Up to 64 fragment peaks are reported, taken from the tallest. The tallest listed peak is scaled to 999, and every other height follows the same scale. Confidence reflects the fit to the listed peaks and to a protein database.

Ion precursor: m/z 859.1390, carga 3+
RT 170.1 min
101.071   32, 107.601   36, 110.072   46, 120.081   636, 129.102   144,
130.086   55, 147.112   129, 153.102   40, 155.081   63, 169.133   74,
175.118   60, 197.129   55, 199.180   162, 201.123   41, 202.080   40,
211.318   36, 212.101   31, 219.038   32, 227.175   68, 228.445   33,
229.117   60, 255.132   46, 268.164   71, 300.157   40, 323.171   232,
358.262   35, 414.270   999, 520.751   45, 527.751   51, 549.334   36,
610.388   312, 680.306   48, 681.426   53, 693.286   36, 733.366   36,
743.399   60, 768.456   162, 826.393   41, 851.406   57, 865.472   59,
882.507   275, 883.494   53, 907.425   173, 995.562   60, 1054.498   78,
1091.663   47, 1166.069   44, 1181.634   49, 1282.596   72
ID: IIPPQPMEGLGFLDALNSAPVPGIK as its M+1 isotope
How sure: very likely
Modifications: none
Theoretical neutral mass: 2573.3927 Da
Intensity explained: 76%
Backbone bonds with an ion: 9 of 24
Organism: Homo sapiens
Labelled peaks: 101.071 Imm-Q, 120.081 Imm-F, 129.102 y1-H2O, 130.086 y1-NH3, 147.112 y1, 155.081 int PG, 169.133 int PV-CO, 197.129 int PV, 199.180 a2, 201.123 int LD-CO, 202.080 int NS, 227.175 b2, 229.117 int LD, 268.164 int APV, 300.157 int EGL, 323.171 int PPQ, 414.270 y4, 549.334 b5, 610.388 y6, 680.306 int PPQPME, 681.426 y7, 768.456 y8, 865.472 y9-NH3, 882.507 y9, 1181.634 y12

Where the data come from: Species of origin: Homo sapiens. Digestion of the proteins employed trypsin. The method of fragmentation was HCD.